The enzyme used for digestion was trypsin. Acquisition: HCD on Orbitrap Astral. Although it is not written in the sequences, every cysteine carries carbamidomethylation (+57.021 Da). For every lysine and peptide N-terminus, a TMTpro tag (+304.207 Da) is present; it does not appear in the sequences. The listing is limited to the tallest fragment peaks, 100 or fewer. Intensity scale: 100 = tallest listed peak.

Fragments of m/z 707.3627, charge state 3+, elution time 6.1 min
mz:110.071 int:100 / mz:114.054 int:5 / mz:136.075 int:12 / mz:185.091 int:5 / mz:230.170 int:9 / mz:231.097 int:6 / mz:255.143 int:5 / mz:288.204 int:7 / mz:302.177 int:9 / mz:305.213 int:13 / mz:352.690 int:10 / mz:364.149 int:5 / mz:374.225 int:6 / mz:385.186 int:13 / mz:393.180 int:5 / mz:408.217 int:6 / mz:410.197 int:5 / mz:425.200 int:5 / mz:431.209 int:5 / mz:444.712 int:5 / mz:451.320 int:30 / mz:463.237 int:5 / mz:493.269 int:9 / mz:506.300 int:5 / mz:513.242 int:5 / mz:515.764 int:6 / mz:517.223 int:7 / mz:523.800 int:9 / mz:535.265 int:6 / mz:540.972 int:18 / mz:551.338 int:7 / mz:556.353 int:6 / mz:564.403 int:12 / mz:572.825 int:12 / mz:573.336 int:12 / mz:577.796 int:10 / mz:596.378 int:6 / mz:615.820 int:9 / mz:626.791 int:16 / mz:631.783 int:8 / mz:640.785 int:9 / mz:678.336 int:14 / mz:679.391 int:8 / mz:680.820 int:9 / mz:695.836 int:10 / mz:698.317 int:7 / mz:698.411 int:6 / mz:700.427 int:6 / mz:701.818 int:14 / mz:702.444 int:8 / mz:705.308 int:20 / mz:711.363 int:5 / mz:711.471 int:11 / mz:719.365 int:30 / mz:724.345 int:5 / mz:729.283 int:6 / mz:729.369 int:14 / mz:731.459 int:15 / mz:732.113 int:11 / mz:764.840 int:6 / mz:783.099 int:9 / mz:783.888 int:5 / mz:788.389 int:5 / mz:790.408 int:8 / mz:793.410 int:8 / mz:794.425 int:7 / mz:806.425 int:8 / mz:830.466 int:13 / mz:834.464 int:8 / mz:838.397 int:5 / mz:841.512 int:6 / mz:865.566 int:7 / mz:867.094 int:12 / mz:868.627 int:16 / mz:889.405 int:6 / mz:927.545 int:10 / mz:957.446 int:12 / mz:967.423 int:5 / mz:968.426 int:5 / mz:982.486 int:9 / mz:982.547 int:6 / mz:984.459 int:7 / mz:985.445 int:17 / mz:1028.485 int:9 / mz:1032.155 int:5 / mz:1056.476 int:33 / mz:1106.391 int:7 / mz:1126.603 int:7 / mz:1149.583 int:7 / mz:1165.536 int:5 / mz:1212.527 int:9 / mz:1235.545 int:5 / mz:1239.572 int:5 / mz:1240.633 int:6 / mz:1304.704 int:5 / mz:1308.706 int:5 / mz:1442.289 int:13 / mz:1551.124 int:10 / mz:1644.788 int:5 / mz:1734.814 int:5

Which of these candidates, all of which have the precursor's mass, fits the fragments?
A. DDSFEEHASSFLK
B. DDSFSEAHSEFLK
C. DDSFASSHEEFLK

Answer: B
Matching b and y ions: 7 for A, 10 for B and 7 for C.

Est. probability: 99%
Assigned peaks:
mz,ion
110.07,imm. H
1056.48,b7
451.32,y1
705.31,b10^2
985.45,b6
305.21,whole tag
564.40,y2
957.45,a6
711.47,y3
927.55,y5
640.79,b9^2
1028.49,a7
523.80,y6-H2O^2
793.41,y11^2
631.78,b9-H2O^2
535.27,b2
968.43,b6-H2O 13C
364.15,internal FSE
967.42,b6-H2O